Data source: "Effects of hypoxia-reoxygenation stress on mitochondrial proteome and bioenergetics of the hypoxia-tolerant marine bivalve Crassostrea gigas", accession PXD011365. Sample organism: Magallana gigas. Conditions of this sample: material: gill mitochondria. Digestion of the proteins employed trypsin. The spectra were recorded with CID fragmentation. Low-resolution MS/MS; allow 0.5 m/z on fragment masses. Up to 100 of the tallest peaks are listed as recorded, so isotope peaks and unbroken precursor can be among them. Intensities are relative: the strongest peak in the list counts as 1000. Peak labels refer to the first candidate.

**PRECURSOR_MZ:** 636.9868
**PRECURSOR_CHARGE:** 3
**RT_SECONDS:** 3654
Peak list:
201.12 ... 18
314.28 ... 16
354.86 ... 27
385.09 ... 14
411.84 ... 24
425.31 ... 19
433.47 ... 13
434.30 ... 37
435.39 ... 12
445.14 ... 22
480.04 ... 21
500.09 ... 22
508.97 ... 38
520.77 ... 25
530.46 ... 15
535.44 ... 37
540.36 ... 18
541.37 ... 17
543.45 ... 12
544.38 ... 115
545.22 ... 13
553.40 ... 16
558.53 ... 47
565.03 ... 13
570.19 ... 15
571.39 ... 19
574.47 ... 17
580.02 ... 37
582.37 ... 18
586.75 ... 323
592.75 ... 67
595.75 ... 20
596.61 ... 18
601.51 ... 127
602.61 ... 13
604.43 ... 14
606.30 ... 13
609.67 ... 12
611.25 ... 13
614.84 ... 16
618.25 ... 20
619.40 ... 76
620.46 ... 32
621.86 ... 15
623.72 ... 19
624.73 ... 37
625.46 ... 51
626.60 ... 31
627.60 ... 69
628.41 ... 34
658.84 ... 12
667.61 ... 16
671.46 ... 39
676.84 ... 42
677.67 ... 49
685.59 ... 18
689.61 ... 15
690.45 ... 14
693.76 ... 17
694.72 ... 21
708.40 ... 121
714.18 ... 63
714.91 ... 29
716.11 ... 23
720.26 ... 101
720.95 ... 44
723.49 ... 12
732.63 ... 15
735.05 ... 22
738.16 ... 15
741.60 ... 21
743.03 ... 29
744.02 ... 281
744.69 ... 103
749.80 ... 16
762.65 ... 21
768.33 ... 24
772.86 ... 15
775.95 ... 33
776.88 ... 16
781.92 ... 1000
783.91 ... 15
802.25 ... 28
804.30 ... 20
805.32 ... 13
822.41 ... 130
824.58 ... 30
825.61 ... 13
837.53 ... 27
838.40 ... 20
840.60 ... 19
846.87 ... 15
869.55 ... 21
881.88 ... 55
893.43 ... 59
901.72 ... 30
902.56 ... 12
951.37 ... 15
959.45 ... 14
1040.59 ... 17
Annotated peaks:
- 822.41: y7
- 601.51: b11++
- 708.40: y6
- 544.38: b10++
- 893.43: y8
- 558.53: b5
- 508.97: b9++
- 824.58: b15++
- 743.03: b14++
- 520.77: y9++
- 445.14: b4
- 869.55: b8
Top candidate: KQGMLPLTFANPADYDK (near certain)
PTMs: none
Chemical formula: C86H133N21O26S
Backbone bonds with an ion: 8 of 16
Neutral mass: 1907.939 Da